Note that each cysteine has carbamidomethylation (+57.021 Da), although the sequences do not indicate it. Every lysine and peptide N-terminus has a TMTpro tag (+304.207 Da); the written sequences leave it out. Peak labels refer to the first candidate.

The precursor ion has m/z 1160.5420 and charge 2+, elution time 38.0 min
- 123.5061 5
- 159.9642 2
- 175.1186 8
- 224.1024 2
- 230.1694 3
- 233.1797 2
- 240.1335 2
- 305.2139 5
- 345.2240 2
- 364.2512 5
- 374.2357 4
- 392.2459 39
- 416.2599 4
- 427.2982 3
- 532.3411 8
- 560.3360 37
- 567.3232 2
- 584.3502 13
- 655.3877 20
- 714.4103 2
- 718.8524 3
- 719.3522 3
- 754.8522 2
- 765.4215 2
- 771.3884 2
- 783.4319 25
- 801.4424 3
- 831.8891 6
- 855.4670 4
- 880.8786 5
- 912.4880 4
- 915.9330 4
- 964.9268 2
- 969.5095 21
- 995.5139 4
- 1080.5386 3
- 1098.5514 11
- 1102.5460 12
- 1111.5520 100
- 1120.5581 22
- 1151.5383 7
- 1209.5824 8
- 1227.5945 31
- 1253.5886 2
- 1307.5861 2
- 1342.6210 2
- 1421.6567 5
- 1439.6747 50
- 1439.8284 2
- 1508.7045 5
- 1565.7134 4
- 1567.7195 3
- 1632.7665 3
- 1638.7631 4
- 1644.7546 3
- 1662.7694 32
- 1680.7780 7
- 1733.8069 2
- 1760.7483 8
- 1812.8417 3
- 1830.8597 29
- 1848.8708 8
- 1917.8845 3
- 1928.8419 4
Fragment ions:
| m/z | ion |
|---|---|
| 175.12 | y1 |
| 345.22 | y3 |
| 416.26 | y4 |
| 584.35 | y6 |
| 655.39 | y7 |
| 855.47 | y9 |
| 912.49 | y10 |
| 969.51 | y11 |
| 1098.55 | y12 |
| 1227.59 | y13 |
| 1342.62 | y14 |
| 1439.67 | y15 |
| 1760.75 | y18 |
| 880.88 | y18^2 |
| 1928.84 | y20 |
| 964.93 | y20^2 |
| 392.25 | b1 |
| 560.34 | b3 |
| 714.41 | b5 |
| 567.32 | y6-17 |
| 1080.54 | y12-18 |
| 1209.58 | y13-18 |
| 1421.66 | y15-18 |
| 1508.70 | y16-98 |
| 754.85 | y16-98^2 |
| 1565.71 | y17-98 |
| 1662.77 | y18-98 |
| 831.89 | y18-98^2 |
| 1733.81 | y19-98 |
| 1830.86 | y20-98 |
| 915.93 | y20-98^2 |
| 783.43 | b6-98 |
| 995.51 | b8-98 |
| 1253.59 | b10-98 |
| 1567.72 | b14-98 |
| 1638.76 | b15-98 |
| 364.25 | a1 |
| 532.34 | a3 |
| 1111.55 | precursor-98^2 |
| 1151.54 | precursor-18^2 |
| 240.13 | internal APA |
| 305.21 | whole tag |
Interpretation: SPAPGS[Phospho]PDEEGGAEAPAAGIR (confident, 99%)
Modified residues: phosphorylation on S6; Elemental formula: C88[13C]7H152N25[15N]2O38P; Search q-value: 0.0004; Protein match: Synemin (SYNM, O15061); Position in protein: 1044-1064; Precursor neutral mass: 2319.069 Da

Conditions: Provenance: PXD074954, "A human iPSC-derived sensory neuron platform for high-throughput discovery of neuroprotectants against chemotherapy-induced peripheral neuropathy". Biological source: Homo sapiens. The sample: run type: fraction series; extract: Fe-NTA phosphopeptide enrichment; fraction: 17. The proteins had been digested by trypsin. Run on Orbitrap Ascend, fragmented with HCD.